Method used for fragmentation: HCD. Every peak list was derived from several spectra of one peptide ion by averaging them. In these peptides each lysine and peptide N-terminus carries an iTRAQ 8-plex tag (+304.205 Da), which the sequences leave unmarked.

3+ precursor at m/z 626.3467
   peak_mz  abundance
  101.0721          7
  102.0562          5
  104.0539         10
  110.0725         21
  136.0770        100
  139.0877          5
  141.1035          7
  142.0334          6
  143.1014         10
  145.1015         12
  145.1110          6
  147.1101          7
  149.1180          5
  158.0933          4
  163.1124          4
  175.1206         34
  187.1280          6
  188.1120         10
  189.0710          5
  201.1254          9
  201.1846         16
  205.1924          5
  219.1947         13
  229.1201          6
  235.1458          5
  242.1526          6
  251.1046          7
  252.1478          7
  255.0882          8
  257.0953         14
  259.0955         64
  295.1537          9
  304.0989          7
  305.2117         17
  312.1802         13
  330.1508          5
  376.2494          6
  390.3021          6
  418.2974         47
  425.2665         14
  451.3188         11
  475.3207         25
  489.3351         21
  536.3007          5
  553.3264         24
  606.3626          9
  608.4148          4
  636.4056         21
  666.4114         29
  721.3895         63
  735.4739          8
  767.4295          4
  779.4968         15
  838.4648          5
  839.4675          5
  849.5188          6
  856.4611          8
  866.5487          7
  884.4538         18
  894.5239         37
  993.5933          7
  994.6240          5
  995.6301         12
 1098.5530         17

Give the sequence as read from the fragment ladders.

The neutral mass is 1876.018 Da for the 3+ precursor at m/z 626.3467.

We read the y series from the C-terminus, starting from water plus a proton (19.018):
y1 175.1206: +156.1028 = R
y2 312.1802: +137.0596 = H
y3 425.2665: +113.0863 = L/I
y4 553.3264: +128.0599 = Q
y5 666.4114: +113.0850 = L/I
y6 779.4968: +113.0854 = L/I
y7 894.5239: +115.0271 = D
y8 993.5933: +99.0694 = V
From the end of the y ladder to the whole peptide (MH+): 883.43 = an unread stretch

Take a proton (1.007) as the start and read the b series from the N-terminus:
b1 418.2974: +417.2901 = L/I with the terminal +304.21
b2 475.3207: +57.0233 = G
b3 606.3626: +131.0419 = M
b4 721.3895: +115.0269 = D
b5 884.4538: +163.0643 = Y
b7 1098.5530: +214.0992 = possibly D + V

It matches LGMDYVDILQIHR, which is 1876.018 Da by calculation. The ladders do not distinguish L from I.

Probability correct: 0.99
Assignments: 175.12 y1, 312.18 y2, 425.27 y3, 553.33 y4, 666.41 y5, 779.50 y6, 894.52 y7, 993.59 y8, 418.30 b1, 475.32 b2, 606.36 b3, 721.39 b4, 884.45 b5, 1098.55 b7, 158.09 y1-NH3, 295.15 y2-NH3, 536.30 y4-NH3, 390.30 a1, 856.46 a5, 189.07 int(GM), 201.13 int(DI-CO), 229.12 int(DI), 242.15 int(LQ), 304.10 int(GMD), 101.07 Imm-Q, 104.05 Imm-M, 110.07 Imm-H, 136.08 Imm-Y, 305.21 whole tag